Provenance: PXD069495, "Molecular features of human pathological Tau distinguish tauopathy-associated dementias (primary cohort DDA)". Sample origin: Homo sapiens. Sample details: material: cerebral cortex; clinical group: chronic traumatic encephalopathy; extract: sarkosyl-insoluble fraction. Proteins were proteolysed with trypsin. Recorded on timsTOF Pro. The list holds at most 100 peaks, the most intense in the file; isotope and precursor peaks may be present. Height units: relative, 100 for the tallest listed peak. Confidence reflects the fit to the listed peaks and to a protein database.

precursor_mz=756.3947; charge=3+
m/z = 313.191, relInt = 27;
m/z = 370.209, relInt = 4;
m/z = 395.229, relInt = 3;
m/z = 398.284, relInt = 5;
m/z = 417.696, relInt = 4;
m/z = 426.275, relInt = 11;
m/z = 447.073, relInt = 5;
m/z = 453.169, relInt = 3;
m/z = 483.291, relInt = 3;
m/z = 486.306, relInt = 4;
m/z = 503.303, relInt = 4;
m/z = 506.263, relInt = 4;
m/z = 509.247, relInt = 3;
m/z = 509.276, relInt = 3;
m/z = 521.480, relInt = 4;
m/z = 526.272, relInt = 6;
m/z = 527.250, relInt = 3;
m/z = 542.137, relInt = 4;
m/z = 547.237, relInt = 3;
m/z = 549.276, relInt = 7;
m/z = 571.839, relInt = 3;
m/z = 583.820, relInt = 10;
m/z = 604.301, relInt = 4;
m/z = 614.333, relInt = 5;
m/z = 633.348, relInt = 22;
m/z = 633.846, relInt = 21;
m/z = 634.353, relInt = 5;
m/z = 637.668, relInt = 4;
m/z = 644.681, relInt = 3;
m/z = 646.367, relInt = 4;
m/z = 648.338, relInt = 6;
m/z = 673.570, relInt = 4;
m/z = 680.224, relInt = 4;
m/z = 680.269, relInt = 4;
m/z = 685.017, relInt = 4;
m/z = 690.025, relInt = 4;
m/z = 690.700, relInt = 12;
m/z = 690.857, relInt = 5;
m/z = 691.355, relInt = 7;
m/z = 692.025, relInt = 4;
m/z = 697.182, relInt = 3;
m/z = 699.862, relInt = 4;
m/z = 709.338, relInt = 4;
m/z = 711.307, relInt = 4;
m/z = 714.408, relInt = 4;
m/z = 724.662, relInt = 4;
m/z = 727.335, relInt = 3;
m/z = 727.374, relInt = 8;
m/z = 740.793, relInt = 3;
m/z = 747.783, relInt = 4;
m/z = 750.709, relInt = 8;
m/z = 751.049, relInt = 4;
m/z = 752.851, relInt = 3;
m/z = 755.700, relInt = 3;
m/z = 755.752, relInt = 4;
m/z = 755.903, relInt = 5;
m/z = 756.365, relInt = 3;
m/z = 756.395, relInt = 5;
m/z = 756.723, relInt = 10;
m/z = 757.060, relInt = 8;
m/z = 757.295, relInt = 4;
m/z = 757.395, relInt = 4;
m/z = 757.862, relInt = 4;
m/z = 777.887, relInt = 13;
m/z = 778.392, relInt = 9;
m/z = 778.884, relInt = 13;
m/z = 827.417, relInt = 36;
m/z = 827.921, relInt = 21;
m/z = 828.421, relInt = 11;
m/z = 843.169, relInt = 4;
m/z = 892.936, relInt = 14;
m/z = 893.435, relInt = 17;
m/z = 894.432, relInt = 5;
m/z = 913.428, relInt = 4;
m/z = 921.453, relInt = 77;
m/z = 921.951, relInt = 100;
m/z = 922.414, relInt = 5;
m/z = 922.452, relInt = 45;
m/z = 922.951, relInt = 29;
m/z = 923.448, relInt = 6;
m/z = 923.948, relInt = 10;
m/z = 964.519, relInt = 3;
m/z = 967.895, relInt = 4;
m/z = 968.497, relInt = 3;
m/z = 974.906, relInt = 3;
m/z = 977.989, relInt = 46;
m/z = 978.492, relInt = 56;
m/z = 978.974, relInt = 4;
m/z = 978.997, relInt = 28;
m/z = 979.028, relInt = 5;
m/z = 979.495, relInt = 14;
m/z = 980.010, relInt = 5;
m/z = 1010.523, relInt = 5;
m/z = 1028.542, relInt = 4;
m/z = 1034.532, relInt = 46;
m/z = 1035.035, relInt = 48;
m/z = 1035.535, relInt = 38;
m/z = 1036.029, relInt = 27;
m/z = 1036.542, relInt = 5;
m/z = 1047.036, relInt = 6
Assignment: AQLLGMVC[Propionamide]DVRPQVHPNYR
Reliability: 99%
PTMs: propionamide on C8
Elemental formula: C98H159N31O27S2
Calculated monoisotopic mass: 2266.1463 Da
Bonds covered: 12 of 18
Taxon: Homo sapiens
Precursor neutral mass: 2266.162 Da
Stretches of unproven order: A1-Q2, P12-H15, P16-Y18
Annotated peaks:
313.19  b3
426.28  b4
483.29  b5
549.28  y4
583.82  y9++
614.33  b6
633.35  y10++
633.85  y10++ isotope
634.35  y10++ 2nd isotope
690.03  y17+++
690.86  y11++
691.36  y11++ isotope
750.71  precursor-NH3+++
751.05  precursor-NH3+++ isotope
756.40  precursor+++
756.72  precursor+++ isotope
757.06  precursor+++ 2nd isotope
757.40  precursor+++ 3rd isotope
777.89  y12++
778.39  y12++ isotope
827.42  y13++
827.92  y13++ isotope
828.42  y13++ 2nd isotope
892.94  y14++
893.44  y14++ isotope
921.45  y15++
921.95  y15++ isotope
922.45  y15++ 2nd isotope
922.95  y15++ 3rd isotope
977.99  y16++
978.49  y16++ isotope
979.00  y16++ 2nd isotope
979.50  y16++ 3rd isotope
1010.52  y8
1034.53  y17++
1035.04  y17++ isotope
1035.54  y17++ 2nd isotope
1036.03  y17++ 3rd isotope
1047.04  b18++